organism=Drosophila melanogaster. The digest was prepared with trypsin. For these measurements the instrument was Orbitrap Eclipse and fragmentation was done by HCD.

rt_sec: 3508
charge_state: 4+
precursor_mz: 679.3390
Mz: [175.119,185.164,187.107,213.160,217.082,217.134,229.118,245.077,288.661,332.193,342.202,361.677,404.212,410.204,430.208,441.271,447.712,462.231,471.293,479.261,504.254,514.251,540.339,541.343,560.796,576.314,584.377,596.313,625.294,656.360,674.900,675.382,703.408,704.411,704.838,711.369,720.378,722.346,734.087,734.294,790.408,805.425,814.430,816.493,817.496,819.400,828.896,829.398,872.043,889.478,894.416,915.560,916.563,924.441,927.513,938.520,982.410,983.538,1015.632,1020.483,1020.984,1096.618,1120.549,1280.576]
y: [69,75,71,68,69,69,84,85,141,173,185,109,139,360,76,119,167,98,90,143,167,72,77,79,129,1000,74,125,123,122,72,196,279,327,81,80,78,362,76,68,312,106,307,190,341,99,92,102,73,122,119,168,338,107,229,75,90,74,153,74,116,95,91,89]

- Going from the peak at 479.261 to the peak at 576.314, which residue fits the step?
  Measured gap 97.053 versus residue mass 97.053: a match to proline (P).

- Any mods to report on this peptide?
  Modified: yes (carbamidomethylation on C14 and carbamidomethylation on C16).

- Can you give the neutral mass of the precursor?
  First m/z − 1.00728, then × 4: 2713.327 Da.

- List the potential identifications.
  1. DEVKALSALMTFKC[+57.0215]AC[+57.0215]VDVPFGGAK 0.99

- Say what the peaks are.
  y4 332.193; y5 479.261; y6 576.314; y6++ 288.661; y7 675.382; y8 790.408; y9 889.478; y11 1120.549; y12 1280.576; y13++ 704.838; y15++ 828.896; y16++ 894.416; b2 245.077; b6 656.360; b8 814.430; b9 927.513; b18++ 1020.483; y5-NH3 462.231; y19-H2O++ 1020.984; a2 217.082; internal PFGGA 430.208; y15++ isotope 829.398
Likely interfering peptide: LDIVVIGSVVVSR/2 at m/z 678.42, with y1 175.119; b2 229.118; b3 342.202; b4 441.271; b5 540.339; y7 703.408; y8 816.493; y9 915.560